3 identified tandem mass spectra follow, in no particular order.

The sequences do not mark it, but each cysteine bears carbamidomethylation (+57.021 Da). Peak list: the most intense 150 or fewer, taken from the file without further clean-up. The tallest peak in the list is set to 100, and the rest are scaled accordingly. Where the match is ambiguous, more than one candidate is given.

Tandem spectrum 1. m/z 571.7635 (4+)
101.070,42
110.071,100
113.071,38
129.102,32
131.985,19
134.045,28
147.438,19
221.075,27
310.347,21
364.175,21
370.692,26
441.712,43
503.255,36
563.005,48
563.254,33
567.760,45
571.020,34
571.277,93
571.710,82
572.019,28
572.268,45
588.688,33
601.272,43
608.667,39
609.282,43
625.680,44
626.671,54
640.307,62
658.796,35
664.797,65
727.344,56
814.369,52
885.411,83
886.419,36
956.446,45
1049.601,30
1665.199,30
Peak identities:
y4: 503.255
y6: 727.344
y6^2+: 364.175
y7: 814.369
y8: 885.411
y9: 956.446
b6: 640.307
b8^2+: 441.712
b13^2+: 664.797
b11-H2O^2+: 563.254
Imm-Q: 101.070
Imm-H: 110.071
y8 isotope: 886.419
Sequence: SGTRHTQNSSSGQAASSHEQAR (prob. 90%)

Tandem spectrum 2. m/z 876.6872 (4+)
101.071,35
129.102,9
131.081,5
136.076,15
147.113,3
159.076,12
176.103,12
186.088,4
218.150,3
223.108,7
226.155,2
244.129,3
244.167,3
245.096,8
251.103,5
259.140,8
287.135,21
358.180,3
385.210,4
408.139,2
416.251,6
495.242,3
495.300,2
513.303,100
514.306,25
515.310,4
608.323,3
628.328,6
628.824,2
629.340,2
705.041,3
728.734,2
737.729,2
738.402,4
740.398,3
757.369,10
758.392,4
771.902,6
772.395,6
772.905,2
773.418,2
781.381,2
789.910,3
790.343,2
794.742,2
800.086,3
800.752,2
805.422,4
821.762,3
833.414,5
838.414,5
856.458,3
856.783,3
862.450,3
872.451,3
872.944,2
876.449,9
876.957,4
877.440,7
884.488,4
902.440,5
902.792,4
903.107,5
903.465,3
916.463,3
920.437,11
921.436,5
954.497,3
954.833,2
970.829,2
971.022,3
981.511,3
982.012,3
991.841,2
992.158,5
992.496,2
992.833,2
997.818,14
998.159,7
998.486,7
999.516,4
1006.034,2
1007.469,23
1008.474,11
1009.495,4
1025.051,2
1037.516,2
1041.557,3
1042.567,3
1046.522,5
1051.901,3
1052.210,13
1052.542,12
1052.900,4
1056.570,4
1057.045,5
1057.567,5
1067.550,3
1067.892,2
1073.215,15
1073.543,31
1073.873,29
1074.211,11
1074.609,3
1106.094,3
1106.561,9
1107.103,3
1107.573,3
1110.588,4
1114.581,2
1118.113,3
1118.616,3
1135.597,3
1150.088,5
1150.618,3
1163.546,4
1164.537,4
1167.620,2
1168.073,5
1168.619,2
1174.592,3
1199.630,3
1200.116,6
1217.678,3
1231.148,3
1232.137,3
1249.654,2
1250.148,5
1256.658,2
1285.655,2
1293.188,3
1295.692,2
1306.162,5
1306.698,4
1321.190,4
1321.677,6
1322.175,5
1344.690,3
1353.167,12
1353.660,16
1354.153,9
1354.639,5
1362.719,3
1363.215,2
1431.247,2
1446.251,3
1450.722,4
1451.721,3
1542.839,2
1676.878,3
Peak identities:
y1: 147.113
y2: 218.150
y4: 416.251
y5: 513.303
y6: 628.328
y7: 757.369
y8: 920.437
y9: 1007.469
y16^2+: 838.414
y27^3+: 991.841
y29^3+: 1073.215
b2: 159.076
b3: 287.135
b25^3+: 916.463
b27^3+: 997.818
y1-H2O: 129.102
a2: 131.081
a3: 259.140
internal-GQ: 186.088
internal-SY-CO: 223.108
internal-KP: 226.155
internal-DK: 244.129
internal-PM[+15.9949]: 245.096
internal-SY: 251.103
internal-PM[+15.9949]I: 358.180
internal-YED: 408.139
internal-PM[+15.9949]IH: 495.242
internal-PM[+15.9949]IHI: 608.323
Imm-Q: 101.071
Imm-Y: 136.076
y5 isotope: 514.306
y5 2nd isotope: 515.310
y8 isotope: 921.436
b27^3+ isotope: 998.159
b27^3+ 2nd isotope: 998.486
y9 isotope: 1008.474
y29^3+ isotope: 1073.543
y29^3+ 2nd isotope: 1073.873
y29^3+ 3rd isotope: 1074.211
Sequence: TGQPM[+15.9949]IHIYLDKETGKPKGDATVSYEDPPTAK (prob. 90%)

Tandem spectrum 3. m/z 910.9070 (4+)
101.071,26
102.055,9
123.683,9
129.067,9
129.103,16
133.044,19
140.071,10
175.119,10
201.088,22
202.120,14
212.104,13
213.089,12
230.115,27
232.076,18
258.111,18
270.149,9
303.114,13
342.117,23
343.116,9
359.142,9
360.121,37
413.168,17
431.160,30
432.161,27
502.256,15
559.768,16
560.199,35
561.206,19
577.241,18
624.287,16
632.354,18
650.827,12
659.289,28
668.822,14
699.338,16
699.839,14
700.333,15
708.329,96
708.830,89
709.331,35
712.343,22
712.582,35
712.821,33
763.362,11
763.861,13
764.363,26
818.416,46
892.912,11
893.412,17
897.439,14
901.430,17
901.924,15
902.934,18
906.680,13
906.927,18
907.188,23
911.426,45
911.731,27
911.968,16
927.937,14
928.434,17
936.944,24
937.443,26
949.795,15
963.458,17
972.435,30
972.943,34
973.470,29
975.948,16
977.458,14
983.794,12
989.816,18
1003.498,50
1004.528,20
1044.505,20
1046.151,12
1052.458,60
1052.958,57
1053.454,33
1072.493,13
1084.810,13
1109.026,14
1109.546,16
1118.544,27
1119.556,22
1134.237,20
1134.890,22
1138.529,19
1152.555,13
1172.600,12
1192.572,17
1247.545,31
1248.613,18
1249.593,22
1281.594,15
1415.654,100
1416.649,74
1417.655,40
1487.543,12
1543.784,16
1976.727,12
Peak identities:
y1: 175.119
y5: 632.354
y7: 818.416
y9: 1003.498
y9^2+: 502.256
y10: 1118.544
y10^2+: 559.768
y11: 1247.545
y11^2+: 624.287
y13: 1415.654
y13^2+: 708.329
y18^2+: 972.435
y19^2+: 1052.458
b2: 230.115
b5: 577.241
b12^2+: 712.821
y13-H2O^2+: 699.338
y14-H2O^2+: 763.362
y14-NH3^2+: 763.861
y17-H2O^2+: 927.937
b2-H2O: 212.104
b2-NH3: 213.089
b3-H2O: 359.142
b3-NH3: 360.121
b4-NH3: 431.160
b5-NH3: 560.199
b17-H2O^2+: 975.948
a1: 101.071
a2: 202.120
internal-AE: 201.088
internal-CA: 232.076
internal-EQ: 258.111
internal-CAA: 303.114
internal-PAED: 413.168
Imm-E: 102.055
Imm-C(cam): 133.044
b5-NH3 isotope: 561.206
y13-H2O^2+ isotope: 699.839
y13^2+ isotope: 708.830
y13^2+ 2nd isotope: 709.331
y17-H2O^2+ isotope: 928.434
y18^2+ isotope: 972.943
y19^2+ isotope: 1052.958
y19^2+ 2nd isotope: 1053.454
y10 isotope: 1119.556
y13 isotope: 1416.649
y13 2nd isotope: 1417.655
Sequence: QTM[+15.9949]AEVFEKEQSICAAEEQPAEDGQGETNKNR (prob. 90%)

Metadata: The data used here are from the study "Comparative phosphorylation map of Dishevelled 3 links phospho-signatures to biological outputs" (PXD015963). The sample under study is from Homo sapiens. The study maps phosphorylation of human DVL3 induced by eight kinases (CK1ε, NEK2, PLK1, CK2α, RIPK4, PKCδ, TTBK2, Aurora A) to link phospho-signatures to function. FLAG-DVL3 was overexpressed in HEK293T cells alone (two controls per experiment) or with one kinase in three independent experiments. Immunoprecipitated DVL3 was analysed both unenriched (site occupancy) and after TiO2 phosphopeptide enrichment. The proteins underwent trypsin digestion. MS2 spectra: HCD, acquired on LTQ Orbitrap Elite.